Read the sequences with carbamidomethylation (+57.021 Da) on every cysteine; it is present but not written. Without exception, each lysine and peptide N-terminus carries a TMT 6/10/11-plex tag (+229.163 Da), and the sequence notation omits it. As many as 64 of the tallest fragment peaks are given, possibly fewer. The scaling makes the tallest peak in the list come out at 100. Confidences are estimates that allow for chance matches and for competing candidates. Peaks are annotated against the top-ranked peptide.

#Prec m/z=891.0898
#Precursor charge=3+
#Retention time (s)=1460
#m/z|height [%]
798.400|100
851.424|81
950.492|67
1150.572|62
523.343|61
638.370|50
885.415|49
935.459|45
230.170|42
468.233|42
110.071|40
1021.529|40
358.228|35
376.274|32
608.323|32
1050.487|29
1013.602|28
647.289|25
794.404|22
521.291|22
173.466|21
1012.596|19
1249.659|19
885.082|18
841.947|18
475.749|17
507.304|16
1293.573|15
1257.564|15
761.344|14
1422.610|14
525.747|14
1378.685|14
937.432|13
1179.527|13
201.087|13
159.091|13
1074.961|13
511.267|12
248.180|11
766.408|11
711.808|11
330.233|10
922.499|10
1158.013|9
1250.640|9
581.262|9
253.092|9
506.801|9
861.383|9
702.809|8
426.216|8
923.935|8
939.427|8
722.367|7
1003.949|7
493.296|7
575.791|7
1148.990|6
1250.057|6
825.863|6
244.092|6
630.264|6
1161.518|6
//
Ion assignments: y1 +K = 376.274, y2 +F = 523.343, y3 +D = 638.370, y4 +C = 798.400, y5 +H = 935.459, y5++ = 468.233, y6 +D = 1050.487, y6++ = 525.747, y7 +E = 1179.527, y8 +N = 1293.573, y8++ = 647.289, y9 +E = 1422.610, y9++ = 711.808, y10++ +V = 761.344, y11++ +E = 825.863, y12++ +A = 861.383, y14++ +GV = 939.427, b1 +Q = 358.228, b2 +Y = 521.291, b3 +S = 608.323, b4 +W = 794.404, b5 +G = 851.424, b6 +V = 950.492, b7 +A = 1021.529, b8 +E = 1150.572, b10 +VE = 1378.685, b14++ = 937.432, b16++ +CD = 1074.961, y7-H2O = 1161.518, y7-H2O++ = 581.262, y9-H2O++ = 702.809, a1 = 330.233, a2 = 493.296, a4 = 766.408, a6 = 922.499, precursor-H2O+++ = 885.082, precursor-NH3+++ = 885.415, int(AE) = 201.087, int(EN) = 244.092, int(DH) = 253.092, H immonium = 110.071, W immonium = 159.091, intact tag = 230.170
Matches:
#1 QYSWGVAEVENEDHCDFK, probability 99%
Formula: C112[13C]8H173N27[15N]2O38S | Calculated mass: 2670.2426 Da | Matched intensity: 82% | Bonds covered: 17 of 17 | Protein: Putative GTP binding protein (CTHT_0061230, G0SF92) | Location: 251-268 | Species: Chaetomium thermophilum | Stretches of unproven order: none

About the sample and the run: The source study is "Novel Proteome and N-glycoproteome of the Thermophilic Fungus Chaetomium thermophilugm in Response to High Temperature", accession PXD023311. Biological source: Thermochaetoides thermophila. The sample: strain: CGMCC 3.17990; material: mycelium; medium: CCM medium; time: 3 days growth; temperature: 30, 50 and 55 °C mixed in one TMT set; fraction: 4. Digestion protease: trypsin. Setup: Q Exactive Plus, HCD.